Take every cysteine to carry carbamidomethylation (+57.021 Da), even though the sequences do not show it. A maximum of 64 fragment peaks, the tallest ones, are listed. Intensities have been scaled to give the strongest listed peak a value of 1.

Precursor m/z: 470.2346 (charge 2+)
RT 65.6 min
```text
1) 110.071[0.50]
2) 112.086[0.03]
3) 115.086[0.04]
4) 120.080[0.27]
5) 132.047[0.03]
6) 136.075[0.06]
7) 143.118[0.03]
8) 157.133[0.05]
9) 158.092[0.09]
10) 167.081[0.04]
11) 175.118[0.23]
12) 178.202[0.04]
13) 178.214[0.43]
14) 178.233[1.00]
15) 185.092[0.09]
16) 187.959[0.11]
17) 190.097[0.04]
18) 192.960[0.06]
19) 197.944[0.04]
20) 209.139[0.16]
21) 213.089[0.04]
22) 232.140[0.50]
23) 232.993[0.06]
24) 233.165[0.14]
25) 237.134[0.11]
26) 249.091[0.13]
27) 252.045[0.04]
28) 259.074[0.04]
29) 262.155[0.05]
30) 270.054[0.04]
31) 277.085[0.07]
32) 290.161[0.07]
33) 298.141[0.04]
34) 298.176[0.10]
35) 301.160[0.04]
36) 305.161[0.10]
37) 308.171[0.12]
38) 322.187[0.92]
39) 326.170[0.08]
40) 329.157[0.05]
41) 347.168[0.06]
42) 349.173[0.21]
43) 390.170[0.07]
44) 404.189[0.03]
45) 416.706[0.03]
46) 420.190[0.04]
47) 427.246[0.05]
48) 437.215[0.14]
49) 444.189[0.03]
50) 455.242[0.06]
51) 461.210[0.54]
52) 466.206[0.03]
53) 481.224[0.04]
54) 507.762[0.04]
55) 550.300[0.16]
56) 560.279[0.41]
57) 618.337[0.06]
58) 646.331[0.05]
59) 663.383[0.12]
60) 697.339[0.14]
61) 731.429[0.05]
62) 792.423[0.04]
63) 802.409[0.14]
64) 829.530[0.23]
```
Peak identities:
* 112.086 = immonium R-NH3
* 120.080 = immonium F
* 158.092 = y1-NH3
* 175.118 = y1
* 213.089 = b2-CH4SO
* 249.091 = a2
* 259.074 = b2-H2O
* 277.085 = b2
* 305.161 = y2-NH3
* 322.187 = y2
* 326.170 = b3-CH4SO
* 390.170 = b3
* 420.190 = y3-NH3
* 437.215 = y3
* 550.300 = y4
* 663.383 = y5
* 792.423 = y6
Leading candidate: M[Oxidation]EILDFR
P(correct): 0.99
Also possible: none found
Modifications: oxidation on M1 | Formula: C41H66N10O13S | Error: +1.6 ppm | Intensity explained: 29% | Backbone bonds with an ion: 6 of 6 | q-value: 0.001 | Neutral mass: 938.455 Da

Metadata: The specimen is from Arabidopsis thaliana. The study asks whether the Arabidopsis histone chaperone ASF1 works with the HIRA (H3.3) or CAF-1 (H3.1) deposition pathway. Immunoprecipitation-mass spectrometry of tagged ASF1A and ASF1B from inflorescences identified interacting proteins, alongside genetic, chromatin and transcriptomic analyses of asf1 mutants. Sample conditions: strain: Col-0; method: IP-MS, 140 min gradient, Orbitrap. The digestion used trypsin. These are HCD spectra.